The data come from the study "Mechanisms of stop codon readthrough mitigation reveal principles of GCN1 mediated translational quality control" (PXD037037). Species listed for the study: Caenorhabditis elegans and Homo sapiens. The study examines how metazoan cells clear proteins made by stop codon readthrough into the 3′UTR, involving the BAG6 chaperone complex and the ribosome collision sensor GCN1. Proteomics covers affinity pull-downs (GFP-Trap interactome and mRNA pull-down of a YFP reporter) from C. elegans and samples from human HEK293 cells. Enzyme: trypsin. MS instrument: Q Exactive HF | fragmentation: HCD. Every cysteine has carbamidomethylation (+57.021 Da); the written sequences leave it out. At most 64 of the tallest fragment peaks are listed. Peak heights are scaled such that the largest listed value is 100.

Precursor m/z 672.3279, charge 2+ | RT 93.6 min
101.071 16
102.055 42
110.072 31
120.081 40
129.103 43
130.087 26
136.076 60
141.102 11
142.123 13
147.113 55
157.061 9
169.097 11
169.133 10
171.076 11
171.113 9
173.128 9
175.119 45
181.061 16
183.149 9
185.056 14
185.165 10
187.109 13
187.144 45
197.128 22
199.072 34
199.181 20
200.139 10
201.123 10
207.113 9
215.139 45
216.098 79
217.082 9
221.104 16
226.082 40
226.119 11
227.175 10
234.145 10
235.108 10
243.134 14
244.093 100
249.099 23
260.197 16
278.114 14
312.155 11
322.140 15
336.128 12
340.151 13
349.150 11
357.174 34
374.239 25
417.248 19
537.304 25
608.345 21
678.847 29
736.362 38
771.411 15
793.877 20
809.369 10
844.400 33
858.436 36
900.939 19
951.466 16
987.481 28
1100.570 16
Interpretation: NELESYAYNLK
Match confidence: 0.99
Modifications: none
Calculated monoisotopic mass: 1342.6405 Da
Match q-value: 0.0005
Protein match: Heat shock 70 kDa protein C (hsp-3, P27420)
Precursor neutral mass: 1342.641 Da
What each peak is: 147.11 (y_1); 260.20 (y_2); 374.24 (y_3); 537.30 (y_4); 608.35 (y_5); 771.41 (y_6); 858.44 (y_7); 987.48 (y_8); 1100.57 (y_9); 244.09 (b_2); 357.17 (b_3); 129.10 (y_1-H2O); 130.09 (y_1-NH3); 226.08 (b_2-H2O); 340.15 (b_3-NH3); 216.10 (a_2); 322.14 (internal-SYA); 349.15 (internal-AYN); 102.06 (immonium E); 136.08 (immonium Y)